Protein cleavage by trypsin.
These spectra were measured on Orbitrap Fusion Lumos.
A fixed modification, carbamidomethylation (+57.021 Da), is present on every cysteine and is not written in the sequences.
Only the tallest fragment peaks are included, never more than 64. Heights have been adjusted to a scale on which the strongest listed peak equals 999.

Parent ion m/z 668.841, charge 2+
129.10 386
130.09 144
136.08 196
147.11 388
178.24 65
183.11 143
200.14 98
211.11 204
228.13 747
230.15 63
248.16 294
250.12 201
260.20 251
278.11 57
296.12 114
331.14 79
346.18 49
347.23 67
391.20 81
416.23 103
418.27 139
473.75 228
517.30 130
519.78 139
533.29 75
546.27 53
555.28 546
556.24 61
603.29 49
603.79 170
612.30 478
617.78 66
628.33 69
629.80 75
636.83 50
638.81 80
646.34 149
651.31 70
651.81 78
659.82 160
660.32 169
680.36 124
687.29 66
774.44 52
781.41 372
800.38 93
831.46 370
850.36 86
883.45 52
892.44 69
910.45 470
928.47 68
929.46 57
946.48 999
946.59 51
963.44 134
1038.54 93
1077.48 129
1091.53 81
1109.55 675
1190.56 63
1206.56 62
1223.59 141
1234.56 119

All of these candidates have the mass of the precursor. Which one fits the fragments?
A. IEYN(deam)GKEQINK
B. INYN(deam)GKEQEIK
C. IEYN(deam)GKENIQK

INYN(deam)GKEQEIK (B). Matching the b and y ions to the spectrum gives 5 for A, 18 for B and 4 for C.

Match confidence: very high
Fragment annotation:
y1 147.11
y2 260.20
y4 517.30
y5 646.34
y6 774.44
y7 831.46
y7++ 416.23
y8 946.48
y8++ 473.75
y9 1109.55
y9++ 555.28
y10 1223.59
y10++ 612.30
b2 228.13
b3 391.20
b6++ 346.18
b9 1077.48
b10 1190.56
y1-H2O 129.10
y1-NH3 130.09
y5-H2O 628.33
y8-H2O 928.47
y8-NH3 929.46
y9-H2O 1091.53
y9-H2O++ 546.27
y10-NH3 1206.56
y10-H2O++ 603.29
y10-NH3++ 603.79
b2-NH3 211.11
a2 200.14
p-NH3++ 660.32
NY-CO internal 250.12
NY internal 278.11
Y immonium 136.08